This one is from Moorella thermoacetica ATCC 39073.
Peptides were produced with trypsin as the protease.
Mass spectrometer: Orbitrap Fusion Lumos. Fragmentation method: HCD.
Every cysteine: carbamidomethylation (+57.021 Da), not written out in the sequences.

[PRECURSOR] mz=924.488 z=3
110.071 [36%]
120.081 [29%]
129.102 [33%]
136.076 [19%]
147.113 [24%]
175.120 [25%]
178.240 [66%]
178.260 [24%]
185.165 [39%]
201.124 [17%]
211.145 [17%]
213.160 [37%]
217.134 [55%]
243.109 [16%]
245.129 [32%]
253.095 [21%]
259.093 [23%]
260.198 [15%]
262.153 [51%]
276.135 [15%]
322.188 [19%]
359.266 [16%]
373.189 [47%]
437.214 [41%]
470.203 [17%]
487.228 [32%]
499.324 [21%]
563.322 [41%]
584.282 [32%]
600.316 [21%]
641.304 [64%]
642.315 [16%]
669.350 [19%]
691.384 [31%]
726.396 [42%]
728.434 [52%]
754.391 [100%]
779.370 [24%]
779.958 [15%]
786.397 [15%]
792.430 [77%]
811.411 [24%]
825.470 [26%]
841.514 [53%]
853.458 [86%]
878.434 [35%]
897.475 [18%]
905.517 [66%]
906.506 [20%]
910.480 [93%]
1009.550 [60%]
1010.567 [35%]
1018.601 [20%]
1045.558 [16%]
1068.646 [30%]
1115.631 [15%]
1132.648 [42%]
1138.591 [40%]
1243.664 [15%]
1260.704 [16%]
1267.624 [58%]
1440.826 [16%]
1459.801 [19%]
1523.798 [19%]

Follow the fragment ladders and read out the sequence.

The 3+ precursor ion, m/z 924.488, has neutral mass 2770.442 Da.

y ions in order from the C-terminus, measured from water plus a proton (19.018):
y1 147.113: +128.095 = K
y2 260.198: +113.085 = L/I
y3 359.266: +99.068 = V
y5 563.322: +204.056 = a gap that fits G + M(+15.99) (order open)
y6 691.384: +128.062 = Q
y7 792.430: +101.046 = T
y8 905.517: +113.087 = L/I
y9 1018.601: +113.084 = L/I
y10 1132.648: +114.047 = N
y11 1260.704: +128.056 = Q
Final y -> MH+: 1510.75 = residues left unassigned

Beginning at a proton (1.007), read the b ions from the N-terminus:
b 322.188: +321.181 = residues left unassigned
b 437.214: +115.026 = D
b 584.282: +147.068 = F
b 641.304: +57.022 = G
b 754.391: +113.087 = L/I
b 853.458: +99.067 = V
b 910.480: +57.022 = G
b 1009.550: +99.070 = V
b 1138.591: +129.041 = E
b 1267.624: +129.033 = E

Joining the ladders at b 1267.624 and y 1260.704: 244.13 = a gap that fits F + P, or L/I + M (order open)

That gives <321.181>DFGLVGVEE<244.13>QNLLTQ<204.056>VLK; these steps do not settle the rest. L = Leu or Ile.

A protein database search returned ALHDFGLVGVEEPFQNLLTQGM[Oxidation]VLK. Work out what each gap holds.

The gap of 321.181 is ALH, calculated 321.180.
The gap of 244.13 is PF, calculated 244.121.
The gap of 204.056 is GM[Oxidation], calculated 204.057.
Whole peptide: calculated 2770.436 Da, measured 2770.442.

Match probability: 0.99
Fragment ions: immonium H at 110.071 | immonium F at 120.081 | y1-H2O at 129.102 | y1 at 147.113 | internal LV-CO at 185.165 | internal LV at 213.160 | internal PF-CO at 217.134 | internal QN at 243.109 | internal PF at 245.129 | internal HD at 253.095 | internal EE at 259.093 | y2 at 260.198 | internal FQ at 276.135 | b3 at 322.188 | y3 at 359.266 | internal PFQ at 373.189 | b4 at 437.214 | internal PFQN at 487.228 | y5-CH4SO at 499.324 | y5 at 563.322 | b5 at 584.282 | internal PFQNL at 600.316 | b6 at 641.304 | y6 at 691.384 | a7 at 726.396 | y7-CH4SO at 728.434 | b7 at 754.391 | y7 at 792.430 | b15-H2O 2+ at 811.411 | y8-CH4SO at 841.514 | b8 at 853.458 | y8 at 905.517 | b9 at 910.480 | b10 at 1009.550 | y9 at 1018.601 | y10-CH4SO at 1068.646 | y10 at 1132.648 | b11 at 1138.591 | y11-NH3 at 1243.664 | y11 at 1260.704 | b12 at 1267.624 | y13-CH4SO at 1440.826